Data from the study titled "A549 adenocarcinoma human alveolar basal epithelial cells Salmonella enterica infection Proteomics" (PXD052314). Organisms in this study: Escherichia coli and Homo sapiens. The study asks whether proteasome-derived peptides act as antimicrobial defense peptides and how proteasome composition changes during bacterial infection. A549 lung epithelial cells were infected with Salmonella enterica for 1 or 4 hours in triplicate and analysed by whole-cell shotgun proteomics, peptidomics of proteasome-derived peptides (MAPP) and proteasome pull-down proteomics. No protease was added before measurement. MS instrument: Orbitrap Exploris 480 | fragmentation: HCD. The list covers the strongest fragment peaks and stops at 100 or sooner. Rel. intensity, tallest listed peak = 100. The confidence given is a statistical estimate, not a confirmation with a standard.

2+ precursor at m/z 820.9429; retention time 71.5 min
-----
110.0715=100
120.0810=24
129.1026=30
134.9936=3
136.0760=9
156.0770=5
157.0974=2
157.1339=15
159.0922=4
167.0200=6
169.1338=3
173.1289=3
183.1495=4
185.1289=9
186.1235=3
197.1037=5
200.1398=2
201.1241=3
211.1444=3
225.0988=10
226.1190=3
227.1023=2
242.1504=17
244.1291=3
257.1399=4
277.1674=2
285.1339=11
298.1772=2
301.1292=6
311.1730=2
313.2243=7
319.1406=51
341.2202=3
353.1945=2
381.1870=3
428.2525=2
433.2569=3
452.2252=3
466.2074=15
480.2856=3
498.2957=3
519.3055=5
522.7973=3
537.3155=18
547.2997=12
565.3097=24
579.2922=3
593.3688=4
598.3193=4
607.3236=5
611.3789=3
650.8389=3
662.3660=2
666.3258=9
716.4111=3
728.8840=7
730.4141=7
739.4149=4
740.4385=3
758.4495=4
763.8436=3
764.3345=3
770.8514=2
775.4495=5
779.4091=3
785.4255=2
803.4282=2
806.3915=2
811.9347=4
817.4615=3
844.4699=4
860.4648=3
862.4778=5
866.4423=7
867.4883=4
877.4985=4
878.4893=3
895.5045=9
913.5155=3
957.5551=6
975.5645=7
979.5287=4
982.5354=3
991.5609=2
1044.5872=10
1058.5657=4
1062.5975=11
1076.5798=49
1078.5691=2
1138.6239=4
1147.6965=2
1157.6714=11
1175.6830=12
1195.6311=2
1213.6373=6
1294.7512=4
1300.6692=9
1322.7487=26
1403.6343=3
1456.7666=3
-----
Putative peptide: AIGVSHPLSISIFHY
Conf.: confident, 99%
Lower-ranked matches: nothing close
Mods: none
Monoisotopic mass: 1639.8722 Da
Bonds covered: 14 of 14
Protein's organism: Homo sapiens
Peaks accounted for:
319.1406 y2
466.2074 y3
579.2922 y4
666.3258 y5
779.4091 y6
866.4423 y7
979.5287 y8
1076.5798 y9
1213.6373 y10
607.3236 y10^2
1300.6692 y11
650.8389 y11^2
1456.7666 y13
728.8840 y13^2
785.4255 y14^2
185.1289 b2
242.1504 b3
341.2202 b4
428.2525 b5
565.3097 b6
662.3660 b7
775.4495 b8
862.4778 b9
975.5645 b10
1062.5975 b11
1175.6830 b12
1322.7487 b13
730.4141 b14^2
301.1292 y2-H2O
1058.5657 y9-H2O
1195.6311 y10-H2O
598.3193 y10-H2O^2
547.2997 b6-H2O
844.4699 b9-H2O
957.5551 b10-H2O
1044.5872 b11-H2O
522.7973 b11-H2O^2
1157.6714 b12-H2O
157.1339 a2
313.2243 a4
537.3155 a6
1294.7512 a13
811.9347 prec-H2O^2
129.1026 internal GV-CO
157.0974 internal GV
173.1289 internal LS-CO
183.1495 internal PL-CO
197.1037 internal SH-CO
201.1241 internal LS
211.1444 internal PL
225.0988 internal SH
226.1190 internal GVS-H2O
244.1291 internal GVS
257.1399 internal FH-CO
285.1339 internal FH
298.1772 internal PLS
381.1870 internal GVSH
498.2957 internal PLSIS
611.3789 internal PLSISI
110.0715 imm H
120.0810 imm F
136.0760 imm Y